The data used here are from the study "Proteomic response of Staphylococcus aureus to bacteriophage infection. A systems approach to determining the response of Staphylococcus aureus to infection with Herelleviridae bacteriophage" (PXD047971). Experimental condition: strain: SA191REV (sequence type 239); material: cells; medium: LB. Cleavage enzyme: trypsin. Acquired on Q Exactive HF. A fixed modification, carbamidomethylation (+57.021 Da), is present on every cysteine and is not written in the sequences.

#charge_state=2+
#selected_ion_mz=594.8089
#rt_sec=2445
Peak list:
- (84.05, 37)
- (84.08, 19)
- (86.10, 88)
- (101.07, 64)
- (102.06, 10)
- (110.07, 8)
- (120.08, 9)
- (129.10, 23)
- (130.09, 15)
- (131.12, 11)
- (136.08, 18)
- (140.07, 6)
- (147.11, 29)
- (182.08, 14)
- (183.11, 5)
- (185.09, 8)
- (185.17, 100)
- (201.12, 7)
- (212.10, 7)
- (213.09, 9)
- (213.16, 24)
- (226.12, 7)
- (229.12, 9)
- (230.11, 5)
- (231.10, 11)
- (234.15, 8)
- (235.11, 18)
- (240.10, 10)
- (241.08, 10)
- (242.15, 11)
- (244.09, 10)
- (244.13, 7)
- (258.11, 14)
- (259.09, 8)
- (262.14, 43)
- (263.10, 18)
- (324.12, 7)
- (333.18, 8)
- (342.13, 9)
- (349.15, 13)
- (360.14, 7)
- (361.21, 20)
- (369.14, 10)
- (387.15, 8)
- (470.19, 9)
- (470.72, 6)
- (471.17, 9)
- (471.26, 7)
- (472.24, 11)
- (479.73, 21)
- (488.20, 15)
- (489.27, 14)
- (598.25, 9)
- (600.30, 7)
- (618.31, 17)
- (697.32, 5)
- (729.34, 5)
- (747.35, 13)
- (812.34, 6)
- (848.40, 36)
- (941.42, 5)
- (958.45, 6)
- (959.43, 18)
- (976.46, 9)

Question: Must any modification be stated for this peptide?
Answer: No, none.

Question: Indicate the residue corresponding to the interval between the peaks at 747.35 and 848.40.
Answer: The residue matching the gap of 101.05 is threonine (T), residue mass 101.05.

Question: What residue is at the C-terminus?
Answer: K (lysine).

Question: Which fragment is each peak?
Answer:
y_1 +K 147.11
y_2 +D 262.14
y_3 +V 361.21
y_4 +Q 489.27
y_5 +E 618.31
y_6 +E 747.35
y_7 +T 848.40
y_8 +Q 976.46
b_2 +VL 213.16
y_1-18 129.10
y_1-17 130.09
y_2-18 244.13
y_4-18 471.26
y_4-17 472.24
y_5-18 600.30
y_6-18 729.34
y_8-18 958.45
y_8-17 959.43
y_8-18^2 479.73
a_2 185.17
internal QT-18 212.10
internal TE-18 213.09
internal QT 230.11
internal TE 231.10
internal EQ-18 240.10
internal EE-18 241.08
internal LQ 242.15
internal EQ 258.11
internal EE 259.09
internal TEE-18 342.13
internal TEE 360.14
internal EEQ-18 369.14
internal EEQ 387.15
internal QTEE 488.20
imm E-18 84.05
imm K-17 84.08
imm L/I 86.10
imm Q 101.07
imm E 102.06

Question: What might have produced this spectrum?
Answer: {"VLQTEEQVDK": "near certain"}

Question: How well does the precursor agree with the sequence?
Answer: Since the calculated m/z is 594.8090, the error works out to -0.1 ppm.